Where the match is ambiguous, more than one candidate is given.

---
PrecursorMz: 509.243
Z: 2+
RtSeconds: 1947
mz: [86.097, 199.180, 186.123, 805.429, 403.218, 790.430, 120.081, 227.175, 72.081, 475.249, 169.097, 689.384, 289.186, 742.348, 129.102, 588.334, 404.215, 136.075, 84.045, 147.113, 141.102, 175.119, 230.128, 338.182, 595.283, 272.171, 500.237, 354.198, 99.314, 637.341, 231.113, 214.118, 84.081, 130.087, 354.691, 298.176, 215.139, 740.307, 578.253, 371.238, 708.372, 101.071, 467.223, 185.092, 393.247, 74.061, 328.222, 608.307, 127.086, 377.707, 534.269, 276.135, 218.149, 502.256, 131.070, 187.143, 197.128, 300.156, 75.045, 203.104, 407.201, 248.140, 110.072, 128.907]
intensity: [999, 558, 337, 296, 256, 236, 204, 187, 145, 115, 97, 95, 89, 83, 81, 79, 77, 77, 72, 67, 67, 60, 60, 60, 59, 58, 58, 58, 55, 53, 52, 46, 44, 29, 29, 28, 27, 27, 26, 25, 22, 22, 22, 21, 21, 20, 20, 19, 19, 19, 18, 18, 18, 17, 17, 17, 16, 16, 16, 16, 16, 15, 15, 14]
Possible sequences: {"QFFQEYR": 0.90}
Bond coverage: 5 of 6; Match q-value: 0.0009; Source protein: Serine/threonine-protein kinase KIN3 (KIN3, P22209); Species: Saccharomyces cerevisiae; Residues the ladder does not order: Q1-F2
Peak identities:
| m/z | ion |
|---|---|
| 84.045 | immonium E-H2O |
| 101.071 | a1 |
| 120.081 | immonium F |
| 136.075 | immonium Y |
| 175.119 | y1 |
| 248.140 | a2 |
| 276.135 | b2 |
| 338.182 | y2 |
| 467.223 | y3 |
| 500.237 | prec-H2O(2+) |
| 578.253 | y4-NH3 |
| 595.283 | y4 |
| 742.348 | y5 |

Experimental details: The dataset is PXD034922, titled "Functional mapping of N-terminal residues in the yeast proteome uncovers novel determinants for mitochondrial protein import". Taxon: Saccharomyces cerevisiae. The study tests whether N-terminal acetyltransferases NatA, NatB and NatC bind translating ribosomes that make specific sets of proteins, especially mitochondrial precursors for NatC. Protein A-tagged catalytic subunits (Ard1p, Nat3p, Mak3p) were immunoprecipitated by selective translating ribosome affinity purification, with an untagged strain as control. Co-purified proteins were identified by label-free LC-MS/MS in two independent experiments. Sample conditions: strain: BY4741; material: cells; genotype: ARD1-protein A tagged; treatment: bait Ard1p (NatA); extract: IgG affinity purification of translating ribosomes (sel-TRAP). The peptides come from proteins digested with trypsin. The mass spectrometer used was Q Exactive, with HCD as the fragmentation method.